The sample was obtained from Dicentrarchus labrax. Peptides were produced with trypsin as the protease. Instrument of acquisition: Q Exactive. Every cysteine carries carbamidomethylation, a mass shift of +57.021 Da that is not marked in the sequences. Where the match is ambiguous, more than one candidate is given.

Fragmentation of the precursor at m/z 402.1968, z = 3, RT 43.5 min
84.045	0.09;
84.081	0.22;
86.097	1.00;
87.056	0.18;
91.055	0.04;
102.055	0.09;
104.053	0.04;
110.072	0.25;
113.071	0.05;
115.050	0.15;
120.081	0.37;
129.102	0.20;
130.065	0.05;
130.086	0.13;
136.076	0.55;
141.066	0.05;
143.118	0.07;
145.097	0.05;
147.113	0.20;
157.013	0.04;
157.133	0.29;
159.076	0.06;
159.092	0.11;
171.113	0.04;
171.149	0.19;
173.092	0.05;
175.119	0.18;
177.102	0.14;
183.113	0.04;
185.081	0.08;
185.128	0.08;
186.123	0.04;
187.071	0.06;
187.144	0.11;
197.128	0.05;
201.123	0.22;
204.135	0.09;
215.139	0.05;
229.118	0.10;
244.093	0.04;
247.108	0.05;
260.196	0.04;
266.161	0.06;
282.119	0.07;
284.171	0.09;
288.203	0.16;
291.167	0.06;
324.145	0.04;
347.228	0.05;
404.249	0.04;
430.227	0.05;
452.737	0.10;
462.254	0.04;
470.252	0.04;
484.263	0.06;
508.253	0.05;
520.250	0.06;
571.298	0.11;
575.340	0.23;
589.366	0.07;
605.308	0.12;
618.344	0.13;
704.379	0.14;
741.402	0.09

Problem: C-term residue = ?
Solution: Lysine, K.

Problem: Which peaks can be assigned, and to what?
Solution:
147.113	y1
284.171	y2
470.252	y3
571.298	y4
741.402	y6
452.737	y7(2+)
115.050	b2
129.102	y1-H2O
130.086	y1-NH3
266.161	y2-H2O
508.253	y8-H2O(2+)
87.056	a2
244.093	int GGE
84.045	Imm-E-H2O
84.081	Imm-K-NH3
86.097	Imm-L/I
102.055	Imm-E
110.072	Imm-H
136.076	Imm-Y
159.092	Imm-W

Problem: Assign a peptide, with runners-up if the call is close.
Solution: GGGEYGLTWHK
Posterior probability: 99%

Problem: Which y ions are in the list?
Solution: y1, y2, y3, y4, y6 and y7.